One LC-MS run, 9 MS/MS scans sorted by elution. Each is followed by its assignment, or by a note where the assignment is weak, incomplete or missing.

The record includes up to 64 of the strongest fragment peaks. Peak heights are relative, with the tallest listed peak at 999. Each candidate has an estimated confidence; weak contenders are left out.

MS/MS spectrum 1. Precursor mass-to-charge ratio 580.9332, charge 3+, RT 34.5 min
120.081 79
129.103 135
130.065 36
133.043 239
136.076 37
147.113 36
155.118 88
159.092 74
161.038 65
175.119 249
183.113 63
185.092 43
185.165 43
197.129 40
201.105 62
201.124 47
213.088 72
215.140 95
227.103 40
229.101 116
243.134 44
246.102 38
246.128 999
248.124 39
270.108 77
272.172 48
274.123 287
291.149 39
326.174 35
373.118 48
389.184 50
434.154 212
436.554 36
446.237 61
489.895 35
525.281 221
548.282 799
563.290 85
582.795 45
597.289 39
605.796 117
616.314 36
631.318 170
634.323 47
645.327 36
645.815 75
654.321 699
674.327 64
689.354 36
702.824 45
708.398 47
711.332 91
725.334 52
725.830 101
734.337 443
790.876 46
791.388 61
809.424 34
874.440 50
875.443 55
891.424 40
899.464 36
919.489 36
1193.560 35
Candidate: C(cam)LC(cam)PDGFSLS(fo)STGRR
Assignment confidence: 40%
Not ruled out: C(cam)LC(cam)PDGFSLSS(fo)TGRR (40%); C(cam)LC(cam)PDGFSLSST(fo)GRR (5%)
These differ only in where the modification sits.
Neutral mass: 1739.778 Da
Annotated peaks for the leading candidate: 120.08 (F immonium), 133.04 (a_1), 175.12 (y_1), 183.11 (internal SL-H2O), 185.09 (internal PD-CO), 201.12 (internal SL), 213.09 (internal PD), 246.13 (a_2), 270.11 (internal PDG), 274.12 (b_2), 373.12 (internal C(cam)PD), 434.15 (b_3), 436.55 (y_12³⁺), 446.24 (y_8²⁺), 489.90 (y_13³⁺), 548.28 (y_10²⁺), 605.80 (y_11²⁺), 645.82 (y_12-NH3²⁺), 654.32 (y_12²⁺), 674.33 (y_6-NH3), 725.33 (y_13-H2O²⁺), 725.83 (y_13-NH3²⁺), 734.34 (y_13²⁺), 790.88 (y_14²⁺), 874.44 (y_8-NH3), 875.44 (y_8-NH3 isotope), 1193.56 (y_11-NH3)

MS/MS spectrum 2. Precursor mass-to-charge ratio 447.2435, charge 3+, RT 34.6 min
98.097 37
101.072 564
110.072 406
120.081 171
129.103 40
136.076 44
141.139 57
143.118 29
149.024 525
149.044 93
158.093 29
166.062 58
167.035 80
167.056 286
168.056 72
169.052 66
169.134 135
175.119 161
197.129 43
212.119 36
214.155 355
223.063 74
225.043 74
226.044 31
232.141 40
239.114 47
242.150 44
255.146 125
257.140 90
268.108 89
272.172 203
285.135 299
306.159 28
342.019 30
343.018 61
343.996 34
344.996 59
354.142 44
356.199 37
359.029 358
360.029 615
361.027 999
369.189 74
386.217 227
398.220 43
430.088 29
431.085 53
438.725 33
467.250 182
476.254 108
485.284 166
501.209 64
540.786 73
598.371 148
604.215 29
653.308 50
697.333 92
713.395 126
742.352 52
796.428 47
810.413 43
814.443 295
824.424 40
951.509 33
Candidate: (cam)-ALFHTDLVNPR
Assignment confidence: 65%
Not ruled out: none
Neutral mass: 1338.709 Da
Annotated peaks: 101.07 (a_1), 110.07 (H immonium), 120.08 (F immonium), 158.09 (y_1-NH3), 175.12 (y_1), 214.16 (a_2), 239.11 (internal HT), 242.15 (b_2), 255.15 (y_2-NH3), 257.14 (internal FH-CO), 272.17 (y_2), 285.14 (internal FH), 354.14 (internal HTD), 369.19 (y_3-NH3), 386.22 (y_3), 398.22 (internal LFH), 467.25 (y_8-H2O²⁺), 476.25 (y_8²⁺), 485.28 (y_4), 501.21 (internal FHTD), 540.79 (y_9-H2O²⁺), 598.37 (y_5), 713.40 (y_6), 742.35 (b_6), 796.43 (y_7-H2O), 814.44 (y_7), 951.51 (y_8)

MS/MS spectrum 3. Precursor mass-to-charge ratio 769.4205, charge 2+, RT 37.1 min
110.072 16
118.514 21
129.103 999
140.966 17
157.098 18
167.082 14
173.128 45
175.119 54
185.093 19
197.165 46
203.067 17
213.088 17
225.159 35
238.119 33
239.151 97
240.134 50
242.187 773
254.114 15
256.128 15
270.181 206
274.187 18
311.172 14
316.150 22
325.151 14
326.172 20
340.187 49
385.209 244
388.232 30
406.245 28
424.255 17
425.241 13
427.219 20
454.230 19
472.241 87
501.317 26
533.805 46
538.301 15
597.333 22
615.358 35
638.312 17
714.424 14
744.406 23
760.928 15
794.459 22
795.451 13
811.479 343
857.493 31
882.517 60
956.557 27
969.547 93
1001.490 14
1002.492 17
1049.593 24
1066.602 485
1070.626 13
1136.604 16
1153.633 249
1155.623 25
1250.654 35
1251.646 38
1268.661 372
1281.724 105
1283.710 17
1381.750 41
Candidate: (cam)-VLDSPSAPVNLNVR
Assignment confidence: 80%
Not ruled out: none
Neutral mass: 1536.826 Da
Annotated peaks: 129.10 (a_1), 157.10 (b_1), 167.08 (internal SP-H2O), 175.12 (y_1), 185.09 (internal SP), 203.07 (internal DS), 238.12 (internal PSA-H2O), 242.19 (a_2), 256.13 (internal PSA), 270.18 (b_2), 274.19 (y_2), 311.17 (internal PVN), 316.15 (internal LDS), 385.21 (b_3), 388.23 (y_3), 406.25 (y_7²⁺), 424.26 (internal PVNL), 454.23 (b_4-H2O), 472.24 (b_4), 501.32 (y_4), 533.81 (y_10²⁺), 538.30 (internal PVNLN), 615.36 (y_5), 638.31 (b_6-H2O), 714.42 (y_6), 794.46 (y_7-NH3), 811.48 (y_7), 882.52 (y_8), 969.55 (y_9), 1066.60 (y_10), 1136.60 (y_11-NH3), 1153.63 (y_11), 1250.65 (y_12-H2O), 1251.65 (y_12-NH3), 1268.66 (y_12), 1381.75 (y_13)

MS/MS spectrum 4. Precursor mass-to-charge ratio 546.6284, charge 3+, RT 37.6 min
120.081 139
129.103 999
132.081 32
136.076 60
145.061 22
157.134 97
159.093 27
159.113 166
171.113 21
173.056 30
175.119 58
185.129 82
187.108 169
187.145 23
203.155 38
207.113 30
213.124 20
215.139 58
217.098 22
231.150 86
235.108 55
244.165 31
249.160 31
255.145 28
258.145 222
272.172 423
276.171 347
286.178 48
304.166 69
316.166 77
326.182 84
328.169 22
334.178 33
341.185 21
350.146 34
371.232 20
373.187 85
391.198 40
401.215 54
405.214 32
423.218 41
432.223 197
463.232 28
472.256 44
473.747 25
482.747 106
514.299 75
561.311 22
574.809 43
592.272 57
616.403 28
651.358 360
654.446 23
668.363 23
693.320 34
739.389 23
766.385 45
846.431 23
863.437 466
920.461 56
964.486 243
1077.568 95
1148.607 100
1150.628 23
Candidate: (cam)-VFSVAITPDHLEPR
Assignment confidence: 70%
Not ruled out: none
Neutral mass: 1636.863 Da
Annotated peaks: 120.08 (F immonium), 129.10 (a_1), 157.13 (internal AI-CO), 159.11 (internal SV-CO), 171.11 (internal VA), 175.12 (y_1), 185.13 (internal AI), 187.11 (internal SV), 187.15 (internal IT-CO), 207.11 (internal FS-CO), 215.14 (internal IT), 217.10 (internal FS-H2O), 235.11 (internal FS), 255.15 (y_2-NH3), 258.15 (internal SVA), 272.17 (y_2), 276.17 (a_2), 286.18 (internal AIT), 304.17 (b_2), 316.17 (internal FSV-H2O), 326.18 (y_5²⁺), 334.18 (internal FSV), 350.15 (internal PDH), 371.23 (internal SVAI), 373.19 (b_3-H2O), 391.20 (b_3), 401.22 (y_3), 405.21 (internal FSVA), 423.22 (y_7-H2O²⁺), 432.22 (y_7²⁺), 463.23 (internal PDHL), 472.26 (b_4-H2O), 482.75 (y_8²⁺), 514.30 (y_4), 574.81 (y_10²⁺), 592.27 (internal PDHLE), 651.36 (y_5), 766.39 (y_6), 863.44 (y_7), 964.49 (y_8), 1077.57 (y_9), 1148.61 (y_10)

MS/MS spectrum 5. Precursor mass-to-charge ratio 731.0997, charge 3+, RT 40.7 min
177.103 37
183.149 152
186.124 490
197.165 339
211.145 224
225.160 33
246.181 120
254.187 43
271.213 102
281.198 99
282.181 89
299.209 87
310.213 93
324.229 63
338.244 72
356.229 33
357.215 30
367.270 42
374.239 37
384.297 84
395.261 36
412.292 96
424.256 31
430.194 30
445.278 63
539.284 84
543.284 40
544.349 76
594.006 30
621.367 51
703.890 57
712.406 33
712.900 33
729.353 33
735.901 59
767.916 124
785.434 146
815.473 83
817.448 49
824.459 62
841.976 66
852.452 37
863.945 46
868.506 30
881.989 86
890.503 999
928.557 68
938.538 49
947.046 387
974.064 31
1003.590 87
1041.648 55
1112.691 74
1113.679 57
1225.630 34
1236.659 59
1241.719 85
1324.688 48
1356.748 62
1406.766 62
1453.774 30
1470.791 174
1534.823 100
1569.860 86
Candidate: (cam)-KLLPLVNDEALIRDVAQVK
Assignment confidence: 90%
Not ruled out: none
Mods: carbamidomethylation on the N-terminus | Molecular formula: C98H171N27O29 | Theoretical neutral mass: 2190.2736 Da | Error: +1.7 ppm | Neutral mass: 2190.277 Da
Annotated peaks: 183.15 (internal LP-CO), 186.12 (b_1), 211.15 (internal LP), 246.18 (y_2), 271.21 (a_2), 281.20 (b_2-H2O), 282.18 (b_2-NH3), 299.21 (b_2), 310.21 (internal PLV), 324.23 (internal LLP), 356.23 (y_3-H2O), 357.22 (y_3-NH3), 374.24 (y_3), 384.30 (a_3), 395.26 (b_3-NH3), 412.29 (b_3), 424.26 (internal PLVN), 445.28 (y_4), 539.28 (internal PLVND), 544.35 (y_5), 594.01 (y_16³⁺), 621.37 (y_11²⁺), 735.90 (y_13²⁺), 785.43 (y_14²⁺), 815.47 (y_7), 841.98 (y_15²⁺), 881.99 (y_16-NH3²⁺), 890.50 (y_16²⁺), 928.56 (y_8), 938.54 (y_17-NH3²⁺), 947.05 (y_17²⁺), 1003.59 (y_18²⁺), 1041.65 (y_9), 1241.72 (y_11), 1356.75 (y_12), 1453.77 (y_13-NH3), 1470.79 (y_13), 1569.86 (y_14)

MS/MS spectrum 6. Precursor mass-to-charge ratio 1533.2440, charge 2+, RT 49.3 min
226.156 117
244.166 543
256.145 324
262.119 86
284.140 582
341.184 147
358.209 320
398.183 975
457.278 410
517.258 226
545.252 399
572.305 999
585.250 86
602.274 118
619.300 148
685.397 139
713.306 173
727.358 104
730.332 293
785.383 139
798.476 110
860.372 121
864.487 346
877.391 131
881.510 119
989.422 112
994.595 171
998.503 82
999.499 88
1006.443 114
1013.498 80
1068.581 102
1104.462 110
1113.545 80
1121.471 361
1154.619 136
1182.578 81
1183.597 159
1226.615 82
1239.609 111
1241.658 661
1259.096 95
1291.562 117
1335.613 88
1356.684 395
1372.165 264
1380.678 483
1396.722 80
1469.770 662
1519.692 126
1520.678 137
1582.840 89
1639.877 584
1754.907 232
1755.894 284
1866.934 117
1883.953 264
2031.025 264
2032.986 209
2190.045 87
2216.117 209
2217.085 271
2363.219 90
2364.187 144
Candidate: SIPWNFGQFEDGILDSC(cam)LM(cam)LLDVNPK
Assignment confidence: 15%
Not ruled out: (cam)-SIPWNFGQFEDGILDSC(cam)LMLLDVNPK (10%)
These differ only in where the modification sits.
Neutral mass: 3064.473 Da
Annotated peaks for the leading candidate: 226.16 (y_2-H2O), 244.17 (y_2), 341.18 (y_3-NH3), 358.21 (y_3), 398.18 (internal PWN), 457.28 (y_4), 545.25 (internal PWNF), 572.31 (y_5), 602.27 (internal PWNFG), 727.36 (b_6-H2O), 730.33 (internal PWNFGQ), 798.48 (y_7)

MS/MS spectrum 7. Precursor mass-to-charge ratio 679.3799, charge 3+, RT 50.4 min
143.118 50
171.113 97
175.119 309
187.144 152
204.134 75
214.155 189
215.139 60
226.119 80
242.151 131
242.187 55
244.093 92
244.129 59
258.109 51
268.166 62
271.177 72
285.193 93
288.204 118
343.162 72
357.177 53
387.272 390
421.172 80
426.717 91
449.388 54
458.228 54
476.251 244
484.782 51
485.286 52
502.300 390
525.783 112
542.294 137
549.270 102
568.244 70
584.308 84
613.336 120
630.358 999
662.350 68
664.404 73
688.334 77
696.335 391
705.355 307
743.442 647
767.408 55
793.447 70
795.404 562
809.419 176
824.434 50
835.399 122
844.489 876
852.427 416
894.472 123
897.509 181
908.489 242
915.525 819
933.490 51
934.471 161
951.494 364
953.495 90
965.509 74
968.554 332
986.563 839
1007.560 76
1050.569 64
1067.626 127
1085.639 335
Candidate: (carb)-LKQEYFVVAATLQDVIR
Assignment confidence: 85%
Not ruled out: none
Mods: carbamylation on the N-terminus | Molecular formula: C93H150N24O27 | Theoretical neutral mass: 2035.1102 Da | Error: +3.8 ppm | Neutral mass: 2035.118 Da
Annotated peaks: 143.12 (internal VA-CO), 171.11 (internal VA), 175.12 (y_1), 187.14 (internal TL-CO), 214.16 (internal LQ-CO), 215.14 (internal TL), 226.12 (internal AAT-H2O), 242.15 (internal LQ), 244.09 (internal QD), 244.13 (internal AAT), 258.11 (internal QE), 268.17 (b_2-NH3), 271.18 (y_2-NH3), 285.19 (b_2), 288.20 (y_2), 343.16 (internal QDV), 357.18 (internal LQD), 387.27 (y_3), 421.17 (internal QEY), 426.72 (b_6²⁺), 458.23 (internal TLQD), 476.25 (b_7²⁺), 484.78 (y_9-H2O²⁺), 485.29 (y_9-H2O²⁺ isotope), 502.30 (y_4), 525.78 (b_8²⁺), 542.29 (b_4), 549.27 (internal KQEY), 568.24 (internal QEYF), 613.34 (y_5-NH3), 630.36 (y_5), 688.33 (b_5-NH3), 705.36 (b_5), 743.44 (y_6), 824.43 (a_6), 835.40 (b_6-NH3), 844.49 (y_7), 852.43 (b_6), 897.51 (y_8-H2O), 915.53 (y_8), 933.49 (b_7-H2O), 934.47 (b_7-NH3), 951.49 (b_7), 968.55 (y_9-H2O), 986.56 (y_9), 1050.57 (b_8), 1067.63 (y_10-H2O), 1085.64 (y_10)

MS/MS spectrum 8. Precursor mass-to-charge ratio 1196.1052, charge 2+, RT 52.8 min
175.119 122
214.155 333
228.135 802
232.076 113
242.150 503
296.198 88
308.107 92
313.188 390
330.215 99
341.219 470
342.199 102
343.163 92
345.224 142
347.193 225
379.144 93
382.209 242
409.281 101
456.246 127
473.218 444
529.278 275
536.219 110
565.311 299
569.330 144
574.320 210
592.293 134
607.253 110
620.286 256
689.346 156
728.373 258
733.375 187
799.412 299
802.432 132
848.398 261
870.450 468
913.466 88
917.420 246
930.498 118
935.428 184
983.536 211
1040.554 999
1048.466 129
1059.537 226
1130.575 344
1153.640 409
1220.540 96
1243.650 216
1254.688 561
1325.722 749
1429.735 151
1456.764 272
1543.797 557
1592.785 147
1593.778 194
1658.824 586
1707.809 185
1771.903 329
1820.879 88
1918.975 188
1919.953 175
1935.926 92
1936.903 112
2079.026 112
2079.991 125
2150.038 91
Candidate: (cam)-LAAC(cam)FLDSMATLGLAAYGYGIR
Assignment confidence: 40%
Not ruled out: none
Neutral mass: 2390.196 Da
Annotated peaks: 175.12 (y_1), 214.16 (a_2), 232.08 (internal AC(cam)), 242.15 (b_2), 308.11 (internal C(cam)F), 313.19 (b_3), 345.22 (y_3), 379.14 (internal AC(cam)F), 473.22 (b_4), 536.22 (internal C(cam)FLD), 565.31 (y_5), 592.29 (a_5), 620.29 (b_5), 728.37 (y_6), 733.38 (b_6), 799.41 (y_7), 848.40 (b_7), 870.45 (y_8), 917.42 (b_8-H2O), 935.43 (b_8), 983.54 (y_9), 1040.55 (y_10), 1048.47 (b_9-H2O), 1153.64 (y_11), 1220.54 (b_11-H2O), 1254.69 (y_12), 1325.72 (y_13), 1456.76 (y_14), 1543.80 (y_15), 1592.79 (b_15), 1593.78 (b_15 isotope), 1658.82 (y_16), 1771.90 (y_17), 1918.98 (y_18), 2150.04 (y_20)

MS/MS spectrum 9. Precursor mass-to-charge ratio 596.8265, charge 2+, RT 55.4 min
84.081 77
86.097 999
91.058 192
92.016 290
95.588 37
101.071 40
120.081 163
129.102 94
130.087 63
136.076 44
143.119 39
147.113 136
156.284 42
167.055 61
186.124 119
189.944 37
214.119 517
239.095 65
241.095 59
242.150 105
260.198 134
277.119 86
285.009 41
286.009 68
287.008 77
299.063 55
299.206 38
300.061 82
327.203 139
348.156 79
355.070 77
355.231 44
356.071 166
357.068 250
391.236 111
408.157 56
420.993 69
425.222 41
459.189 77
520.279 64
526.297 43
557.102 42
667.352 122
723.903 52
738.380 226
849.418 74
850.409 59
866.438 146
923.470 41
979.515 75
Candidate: (carb)-GLLQAFEMLK
Assignment confidence: 85%
Not ruled out: none
Mods: carbamylation on the N-terminus | Molecular formula: C54H89N13O15S | Theoretical neutral mass: 1191.6322 Da | Error: +5.2 ppm | Neutral mass: 1191.638 Da
Annotated peaks: 84.08 (K-NH3 immonium), 86.10 (L/I immonium), 101.07 (Q immonium), 120.08 (F immonium), 129.10 (y_1-H2O), 130.09 (y_1-NH3), 147.11 (y_1), 186.12 (a_2), 214.12 (b_2), 242.15 (internal LQ), 260.20 (y_2), 277.12 (internal FE), 299.21 (a_3), 327.20 (b_3), 348.16 (internal AFE), 355.23 (internal LLQ), 391.24 (y_3), 408.16 (internal FEM), 520.28 (y_4), 526.30 (b_5), 667.35 (y_5), 738.38 (y_6), 849.42 (y_7-NH3), 866.44 (y_7), 979.52 (y_8)

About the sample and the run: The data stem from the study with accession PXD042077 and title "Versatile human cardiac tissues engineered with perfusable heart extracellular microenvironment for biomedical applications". Source organism: Sus scrofa domesticus. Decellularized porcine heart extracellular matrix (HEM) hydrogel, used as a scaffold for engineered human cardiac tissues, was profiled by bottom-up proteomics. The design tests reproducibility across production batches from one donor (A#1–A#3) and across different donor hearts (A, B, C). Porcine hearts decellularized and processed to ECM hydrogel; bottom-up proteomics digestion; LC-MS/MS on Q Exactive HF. Experimental condition: material: decellularized heart extracellular matrix hydrogel. The digesting enzyme was trypsin. How were the spectra acquired? On Q Exactive HF, using HCD.